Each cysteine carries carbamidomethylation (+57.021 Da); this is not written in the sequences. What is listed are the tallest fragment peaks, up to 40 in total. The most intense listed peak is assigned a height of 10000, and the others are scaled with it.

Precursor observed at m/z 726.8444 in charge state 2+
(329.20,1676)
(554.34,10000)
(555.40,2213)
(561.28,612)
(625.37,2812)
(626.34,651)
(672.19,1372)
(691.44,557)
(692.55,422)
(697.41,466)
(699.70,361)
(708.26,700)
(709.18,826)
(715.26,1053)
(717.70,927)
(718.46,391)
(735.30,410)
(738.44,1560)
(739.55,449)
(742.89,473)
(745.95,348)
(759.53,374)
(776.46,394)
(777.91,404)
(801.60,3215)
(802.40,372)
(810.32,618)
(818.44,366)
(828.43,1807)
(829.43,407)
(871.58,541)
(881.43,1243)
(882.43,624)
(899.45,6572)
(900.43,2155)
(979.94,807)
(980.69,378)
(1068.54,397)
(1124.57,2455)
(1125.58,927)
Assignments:
| m/z | ion |
|---|---|
| 329.20 | y3 |
| 554.34 | y6 |
| 625.37 | y7 |
| 738.44 | y8 |
| 691.44 | y13 2+ |
| 715.26 | b6 |
| 828.43 | b7 |
| 899.45 | b8 |
| 1124.57 | b11 |
| 697.41 | b6-H2O |
| 810.32 | b7-H2O |
| 881.43 | b8-H2O |
| 717.70 | p-H2O 2+ |
| 555.40 | y6 M+1 |
| 626.34 | y7 M+1 |
| 739.55 | y8 M+1 |
| 829.43 | b7 M+1 |
| 900.43 | b8 M+1 |
| 1125.58 | b11 M+1 |
Sequences that fit:
1) AYFDSMLAPGAPGR (prob. 0.90)
Modifications: none; Formula: C65H97N17O19S; Calculated mass: 1451.6867 Da; Precursor mass error: -8.6 ppm; Explained intensity: 74%; Organism: Chlamydomonas reinhardtii; Precursor neutral mass: 1451.674 Da; Residues the ladder does not order: Y2-M6, P9-A11, P12-R14

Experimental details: Sampled organism(s): Chlamydomonas reinhardtii. Protease for the digest: trypsin. The fragment scans are low resolution (about ±0.5 m/z).